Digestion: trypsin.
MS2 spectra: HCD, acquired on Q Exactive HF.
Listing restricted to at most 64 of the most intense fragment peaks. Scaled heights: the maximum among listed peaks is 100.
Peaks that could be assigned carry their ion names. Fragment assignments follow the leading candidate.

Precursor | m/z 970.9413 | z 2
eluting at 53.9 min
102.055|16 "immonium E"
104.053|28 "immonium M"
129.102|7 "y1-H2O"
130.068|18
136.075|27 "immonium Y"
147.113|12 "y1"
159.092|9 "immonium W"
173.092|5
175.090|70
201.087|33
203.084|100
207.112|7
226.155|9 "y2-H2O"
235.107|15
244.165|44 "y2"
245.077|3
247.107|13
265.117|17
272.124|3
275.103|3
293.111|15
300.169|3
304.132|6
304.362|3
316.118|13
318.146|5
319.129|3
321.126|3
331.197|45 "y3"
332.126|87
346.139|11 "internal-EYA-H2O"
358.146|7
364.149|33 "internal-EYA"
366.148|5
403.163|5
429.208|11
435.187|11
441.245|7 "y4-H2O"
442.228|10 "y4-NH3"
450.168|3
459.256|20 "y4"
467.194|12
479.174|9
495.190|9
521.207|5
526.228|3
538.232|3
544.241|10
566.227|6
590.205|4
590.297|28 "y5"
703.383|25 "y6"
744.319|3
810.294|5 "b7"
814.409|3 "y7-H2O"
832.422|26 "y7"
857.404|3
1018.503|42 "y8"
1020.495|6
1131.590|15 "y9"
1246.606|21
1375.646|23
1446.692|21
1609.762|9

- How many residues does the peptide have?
  16 residues long.

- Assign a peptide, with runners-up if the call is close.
  MGEYAEELWELMQSPK (very strong)

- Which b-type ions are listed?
  b7.

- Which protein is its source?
  ferredoxin--NADP(+) reductase (PCOR1329_LOCUS25169, A0ABN9S036, Prorocentrum cordatum), residues 333 to 348.

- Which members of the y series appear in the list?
  y1, y2, y3, y4, y5, y6, y7, y8 and y9.

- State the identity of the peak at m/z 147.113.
  At m/z 147.113 the ion is y1, which denotes the last residue (K), charge 1+.